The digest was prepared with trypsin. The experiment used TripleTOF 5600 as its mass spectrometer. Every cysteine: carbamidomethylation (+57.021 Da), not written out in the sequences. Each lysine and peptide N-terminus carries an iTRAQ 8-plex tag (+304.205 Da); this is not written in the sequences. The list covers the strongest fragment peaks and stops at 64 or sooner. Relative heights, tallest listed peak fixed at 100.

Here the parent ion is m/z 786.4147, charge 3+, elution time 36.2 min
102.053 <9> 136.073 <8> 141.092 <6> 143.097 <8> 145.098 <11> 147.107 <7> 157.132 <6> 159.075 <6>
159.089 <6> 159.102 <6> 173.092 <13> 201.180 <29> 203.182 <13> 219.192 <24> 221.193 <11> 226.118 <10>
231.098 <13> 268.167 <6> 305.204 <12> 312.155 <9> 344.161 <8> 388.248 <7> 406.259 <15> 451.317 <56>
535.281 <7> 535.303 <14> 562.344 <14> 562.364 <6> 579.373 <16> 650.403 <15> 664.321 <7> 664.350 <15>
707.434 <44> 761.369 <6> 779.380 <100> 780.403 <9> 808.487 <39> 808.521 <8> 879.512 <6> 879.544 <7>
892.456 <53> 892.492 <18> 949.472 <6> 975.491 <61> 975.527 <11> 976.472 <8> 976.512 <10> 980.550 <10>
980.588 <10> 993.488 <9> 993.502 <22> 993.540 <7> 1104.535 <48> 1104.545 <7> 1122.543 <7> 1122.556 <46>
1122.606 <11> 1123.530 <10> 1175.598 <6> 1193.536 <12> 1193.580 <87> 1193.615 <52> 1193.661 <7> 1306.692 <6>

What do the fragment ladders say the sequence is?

The neutral mass calculated from the precursor m/z 786.4147 and charge 3+ is 2356.222 Da.

Reading the y ions from the C-terminus, with water plus a proton (19.018) as the start:
y1 451.317: +432.299 = K(+304.21)
y2 579.373: +128.056 = Q
y3 650.403: +71.030 = A
y4 707.434: +57.031 = G
y5 808.487: +101.053 = T
y6 879.512: +71.025 = A
y7 980.550: +101.038 = T
What is left from the last y ion to MH+: 1376.68 = an open gap

b ladder as read from the N-terminus, with a proton (1.007) as the base:
b1 406.259: +405.252 = T with the terminal +304.21
b2 535.303: +129.044 = E
b3 664.350: +129.047 = E
b4 779.380: +115.030 = D
b5 892.456: +113.076 = L/I
b6 993.502: +101.046 = T
b7 1122.543: +129.041 = E
b8 1193.580: +71.037 = A

Given the precursor mass, the b ion at 1193.580 and the y ion at 980.550 break bonds that are 184.11 apart: a gap that may be A + L/I (this step gives no order)

The steps fix TEEDLTEA[184.11]TATGAQK, where a mass stands for residues that they leave open. L stands for leucine or isoleucine, which have the same mass.

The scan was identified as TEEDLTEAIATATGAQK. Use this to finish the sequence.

- IA: calculated 184.121, observed 184.11
The peptide's calculated mass is 2356.258 Da.

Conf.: secure
Peak labels: y1 451.317; y2 579.373; y3 650.403; y4 707.434; y5 808.487; y6 879.512; y7 980.550; y16(2+) 976.512; b1 406.259; b2 535.303; b3 664.350; b4 779.380; b5 892.456; b6 993.502; b7 1122.543; b8 1193.580; b9 1306.692; y2-NH3 562.344; b4-H2O 761.369; b6-H2O 975.491; b7-H2O 1104.535; internal AT-CO 145.098; internal TG 159.075; internal AT 173.092; internal TE 231.098